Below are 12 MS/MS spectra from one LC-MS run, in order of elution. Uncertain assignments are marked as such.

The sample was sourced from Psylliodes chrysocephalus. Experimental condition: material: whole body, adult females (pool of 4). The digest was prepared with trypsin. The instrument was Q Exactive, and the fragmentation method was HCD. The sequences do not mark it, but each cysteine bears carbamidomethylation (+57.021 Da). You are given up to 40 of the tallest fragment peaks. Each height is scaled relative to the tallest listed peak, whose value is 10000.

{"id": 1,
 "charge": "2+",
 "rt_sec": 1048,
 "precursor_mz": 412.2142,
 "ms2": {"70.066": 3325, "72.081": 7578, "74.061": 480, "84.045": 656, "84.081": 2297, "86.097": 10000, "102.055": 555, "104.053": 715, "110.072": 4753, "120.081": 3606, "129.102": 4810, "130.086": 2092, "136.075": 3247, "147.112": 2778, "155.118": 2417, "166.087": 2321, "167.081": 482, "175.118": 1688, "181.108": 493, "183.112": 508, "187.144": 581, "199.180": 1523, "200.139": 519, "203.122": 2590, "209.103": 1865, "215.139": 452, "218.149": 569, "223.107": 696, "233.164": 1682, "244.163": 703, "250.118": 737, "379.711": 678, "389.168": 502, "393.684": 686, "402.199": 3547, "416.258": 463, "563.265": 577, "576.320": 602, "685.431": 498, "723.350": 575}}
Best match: no reliable match

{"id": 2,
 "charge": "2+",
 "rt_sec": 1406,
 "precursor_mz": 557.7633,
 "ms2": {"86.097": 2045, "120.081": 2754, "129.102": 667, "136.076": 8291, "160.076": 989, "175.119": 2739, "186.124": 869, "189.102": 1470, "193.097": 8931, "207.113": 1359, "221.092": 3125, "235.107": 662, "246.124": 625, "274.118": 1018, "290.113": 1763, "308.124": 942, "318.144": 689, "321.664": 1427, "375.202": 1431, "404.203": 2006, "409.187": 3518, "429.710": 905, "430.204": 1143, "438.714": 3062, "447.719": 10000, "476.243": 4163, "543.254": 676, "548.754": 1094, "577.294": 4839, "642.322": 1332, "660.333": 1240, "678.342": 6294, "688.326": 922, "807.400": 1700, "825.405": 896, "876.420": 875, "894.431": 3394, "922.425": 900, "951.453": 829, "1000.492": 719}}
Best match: unknown

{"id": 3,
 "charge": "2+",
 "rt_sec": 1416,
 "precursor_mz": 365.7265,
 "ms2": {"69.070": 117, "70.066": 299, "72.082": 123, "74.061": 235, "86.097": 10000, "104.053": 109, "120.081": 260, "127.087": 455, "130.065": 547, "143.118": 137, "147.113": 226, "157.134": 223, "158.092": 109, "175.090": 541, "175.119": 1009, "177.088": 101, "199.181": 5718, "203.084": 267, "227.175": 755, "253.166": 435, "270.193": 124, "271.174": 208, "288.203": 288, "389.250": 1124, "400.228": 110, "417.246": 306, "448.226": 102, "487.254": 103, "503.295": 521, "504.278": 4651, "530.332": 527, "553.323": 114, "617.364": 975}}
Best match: LISVNGK
Est. probability: 50%
Other candidates: something unlisted 50%
What each peak is:
72.082	V immonium
86.097	L/I immonium
147.113	y1
199.181	a2
227.175	b2
417.246	y4
487.254	y5-NH3
504.278	y5
617.364	y6

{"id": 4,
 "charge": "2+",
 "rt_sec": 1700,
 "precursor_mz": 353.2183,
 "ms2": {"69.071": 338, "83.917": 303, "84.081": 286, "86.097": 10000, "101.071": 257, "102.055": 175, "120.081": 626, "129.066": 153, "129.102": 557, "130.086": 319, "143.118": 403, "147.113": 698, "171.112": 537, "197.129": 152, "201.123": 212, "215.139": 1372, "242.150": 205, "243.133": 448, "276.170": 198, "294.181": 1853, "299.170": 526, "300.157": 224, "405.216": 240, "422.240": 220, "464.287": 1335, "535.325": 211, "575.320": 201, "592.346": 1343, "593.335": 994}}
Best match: AGLAVFK
Est. probability: 55%
Other candidates: something unlisted 45%
What each peak is:
84.081	K-NH3 immonium
86.097	L/I immonium
101.071	a2
120.081	F immonium
129.066	b2
129.102	y1-H2O
130.086	y1-NH3
143.118	int. GL-CO
147.113	y1
171.112	int. GL
242.150	b3
276.170	y2-H2O
294.181	y2
464.287	y4

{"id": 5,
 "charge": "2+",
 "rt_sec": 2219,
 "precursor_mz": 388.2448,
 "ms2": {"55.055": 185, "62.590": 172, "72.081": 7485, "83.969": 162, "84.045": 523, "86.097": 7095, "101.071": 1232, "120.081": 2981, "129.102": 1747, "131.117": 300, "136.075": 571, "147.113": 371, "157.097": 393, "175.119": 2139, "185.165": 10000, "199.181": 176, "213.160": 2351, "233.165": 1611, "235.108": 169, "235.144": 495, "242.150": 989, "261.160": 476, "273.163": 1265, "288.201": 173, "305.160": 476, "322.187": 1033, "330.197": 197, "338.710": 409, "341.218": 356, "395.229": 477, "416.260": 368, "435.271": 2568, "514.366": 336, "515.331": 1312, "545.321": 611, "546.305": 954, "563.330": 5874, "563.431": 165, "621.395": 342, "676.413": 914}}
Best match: VLALGFR
Est. probability: 30%
Other candidates: VLAGLFR 10%; something unlisted 60%
The order of two neighbouring residues is in doubt.
What each peak is, assuming the first:
72.081	V immonium
86.097	L/I immonium
120.081	F immonium
175.119	y1
185.165	a2
213.160	b2
242.150	int. ALG
305.160	y2-NH3
322.187	y2
330.197	y6-NH3²⁺
338.710	y6²⁺
546.305	y5-NH3
563.330	y5
676.413	y6

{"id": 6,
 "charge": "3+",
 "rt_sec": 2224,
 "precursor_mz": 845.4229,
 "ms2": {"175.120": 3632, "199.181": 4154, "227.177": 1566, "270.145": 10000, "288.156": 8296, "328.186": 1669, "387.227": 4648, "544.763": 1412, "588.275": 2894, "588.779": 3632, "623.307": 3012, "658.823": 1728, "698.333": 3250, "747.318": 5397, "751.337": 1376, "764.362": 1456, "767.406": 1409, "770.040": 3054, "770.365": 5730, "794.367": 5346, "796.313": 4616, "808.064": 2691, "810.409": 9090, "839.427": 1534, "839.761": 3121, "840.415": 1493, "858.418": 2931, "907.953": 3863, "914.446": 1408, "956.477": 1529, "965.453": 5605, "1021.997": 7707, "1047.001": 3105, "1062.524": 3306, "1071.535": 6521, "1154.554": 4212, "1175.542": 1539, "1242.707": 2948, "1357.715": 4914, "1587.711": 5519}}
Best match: LLSQHQAIREEIDNYTPDYTK
Est. probability: 90%
Other candidates: none
What each peak is:
199.181	a2
227.177	b2
623.307	y5
767.406	b13²⁺
770.040	y19³⁺
839.427	precursor-H2O³⁺
839.761	precursor-NH3³⁺
914.446	y15²⁺
956.477	b16²⁺
1047.001	y17²⁺
1062.524	b18²⁺
1154.554	y19²⁺

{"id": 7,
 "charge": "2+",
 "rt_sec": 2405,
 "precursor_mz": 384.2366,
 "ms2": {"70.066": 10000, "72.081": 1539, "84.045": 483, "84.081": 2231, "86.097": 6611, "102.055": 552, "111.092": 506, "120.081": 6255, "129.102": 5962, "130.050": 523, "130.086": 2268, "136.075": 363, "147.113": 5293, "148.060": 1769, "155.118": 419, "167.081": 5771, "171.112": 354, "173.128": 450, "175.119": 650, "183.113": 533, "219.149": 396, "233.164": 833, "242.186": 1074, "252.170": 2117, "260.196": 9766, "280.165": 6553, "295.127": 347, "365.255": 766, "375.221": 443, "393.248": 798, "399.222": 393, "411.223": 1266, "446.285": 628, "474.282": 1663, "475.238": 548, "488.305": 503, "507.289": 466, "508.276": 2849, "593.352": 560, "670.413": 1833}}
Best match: unassigned

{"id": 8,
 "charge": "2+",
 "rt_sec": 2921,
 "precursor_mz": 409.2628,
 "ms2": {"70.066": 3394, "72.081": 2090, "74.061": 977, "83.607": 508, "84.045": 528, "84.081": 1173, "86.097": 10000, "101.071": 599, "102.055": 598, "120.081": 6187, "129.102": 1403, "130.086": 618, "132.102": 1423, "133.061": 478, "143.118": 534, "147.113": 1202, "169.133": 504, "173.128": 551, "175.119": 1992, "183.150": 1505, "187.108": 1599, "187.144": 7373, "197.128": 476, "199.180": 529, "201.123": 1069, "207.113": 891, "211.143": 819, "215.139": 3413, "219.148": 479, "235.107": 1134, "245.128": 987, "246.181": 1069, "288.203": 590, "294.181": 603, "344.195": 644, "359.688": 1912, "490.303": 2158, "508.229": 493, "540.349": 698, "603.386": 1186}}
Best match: not identified

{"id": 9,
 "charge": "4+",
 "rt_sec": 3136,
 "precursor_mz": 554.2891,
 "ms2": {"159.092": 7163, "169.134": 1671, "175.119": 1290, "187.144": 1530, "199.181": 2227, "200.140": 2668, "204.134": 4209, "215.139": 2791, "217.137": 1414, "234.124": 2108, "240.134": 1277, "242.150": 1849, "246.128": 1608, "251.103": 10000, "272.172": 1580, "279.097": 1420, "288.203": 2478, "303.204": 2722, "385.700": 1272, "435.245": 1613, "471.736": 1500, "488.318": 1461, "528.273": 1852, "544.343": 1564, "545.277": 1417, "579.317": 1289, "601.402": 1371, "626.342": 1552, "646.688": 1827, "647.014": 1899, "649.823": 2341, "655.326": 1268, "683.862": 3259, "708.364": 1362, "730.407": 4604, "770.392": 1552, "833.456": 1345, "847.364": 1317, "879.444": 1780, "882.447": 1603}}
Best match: TKGEEHLFIQDWGEQLVGK
Est. probability: 85%
Other candidates: something unlisted 15%
What each peak is:
159.092	W immonium
204.134	y2
303.204	y3
471.736	b8²⁺
528.273	b9²⁺
544.343	y5
649.823	b11²⁺
730.407	y7

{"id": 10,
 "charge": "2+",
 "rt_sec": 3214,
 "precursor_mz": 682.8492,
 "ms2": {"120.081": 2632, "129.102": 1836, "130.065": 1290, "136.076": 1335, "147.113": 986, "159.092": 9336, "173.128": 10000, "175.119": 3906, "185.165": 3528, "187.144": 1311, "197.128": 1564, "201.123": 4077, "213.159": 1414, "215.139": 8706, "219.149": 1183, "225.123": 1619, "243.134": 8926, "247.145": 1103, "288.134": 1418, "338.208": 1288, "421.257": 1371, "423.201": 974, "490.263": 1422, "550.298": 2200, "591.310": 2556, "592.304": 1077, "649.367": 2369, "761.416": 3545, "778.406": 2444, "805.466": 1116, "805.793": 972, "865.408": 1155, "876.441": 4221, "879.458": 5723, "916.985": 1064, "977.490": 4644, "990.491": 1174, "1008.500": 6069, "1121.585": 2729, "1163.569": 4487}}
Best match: ITDFEDVAEVVK
Est. probability: 35%
Other candidates: something unlisted 65%
What each peak is:
120.081	F immonium
129.102	y1-H2O
147.113	y1
187.144	a2
197.128	b2-H2O
215.139	b2

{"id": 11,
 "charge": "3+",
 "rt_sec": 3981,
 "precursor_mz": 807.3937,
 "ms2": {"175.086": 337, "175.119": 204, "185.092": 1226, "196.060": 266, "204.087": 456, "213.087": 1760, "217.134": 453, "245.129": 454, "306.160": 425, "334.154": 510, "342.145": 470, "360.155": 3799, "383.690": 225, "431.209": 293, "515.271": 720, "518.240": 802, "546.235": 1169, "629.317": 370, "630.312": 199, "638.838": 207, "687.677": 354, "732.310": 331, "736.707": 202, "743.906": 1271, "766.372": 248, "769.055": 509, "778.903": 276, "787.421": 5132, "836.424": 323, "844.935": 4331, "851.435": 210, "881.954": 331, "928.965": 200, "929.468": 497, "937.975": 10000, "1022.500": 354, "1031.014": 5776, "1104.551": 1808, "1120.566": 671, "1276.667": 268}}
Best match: DPFWWDSPLRPASVHNPWGR
Est. probability: 99%
Other candidates: none
What each peak is:
175.119	y1
185.092	a2
213.087	b2
217.134	int. PF-CO
245.129	int. PF
306.160	int. FW-CO
334.154	int. FW
342.145	b3-H2O
360.155	b3
383.690	y6²⁺
431.209	int. PFW
515.271	y4
518.240	a4
546.235	b4
629.317	y5
638.838	y11²⁺
687.677	y17³⁺
732.310	b5
743.906	y13²⁺
766.372	y6
769.055	y19³⁺
778.903	y14-NH3²⁺
787.421	y14²⁺
836.424	y15-NH3²⁺
844.935	y15²⁺
928.965	y16-H2O²⁺
929.468	y16-NH3²⁺
937.975	y16²⁺
1022.500	y17-NH3²⁺
1031.014	y17²⁺
1104.551	y18²⁺
1120.566	y10
1276.667	y11

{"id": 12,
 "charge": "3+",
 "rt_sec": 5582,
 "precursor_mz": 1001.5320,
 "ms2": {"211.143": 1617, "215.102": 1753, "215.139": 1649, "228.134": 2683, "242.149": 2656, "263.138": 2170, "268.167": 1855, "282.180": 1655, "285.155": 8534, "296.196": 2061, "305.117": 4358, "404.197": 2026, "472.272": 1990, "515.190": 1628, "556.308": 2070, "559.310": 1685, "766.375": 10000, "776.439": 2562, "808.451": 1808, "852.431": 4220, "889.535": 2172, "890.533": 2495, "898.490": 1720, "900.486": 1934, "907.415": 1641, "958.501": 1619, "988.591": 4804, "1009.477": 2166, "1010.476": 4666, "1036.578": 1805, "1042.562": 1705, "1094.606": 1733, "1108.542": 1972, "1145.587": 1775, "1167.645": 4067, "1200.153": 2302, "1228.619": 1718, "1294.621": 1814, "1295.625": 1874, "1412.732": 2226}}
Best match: unassigned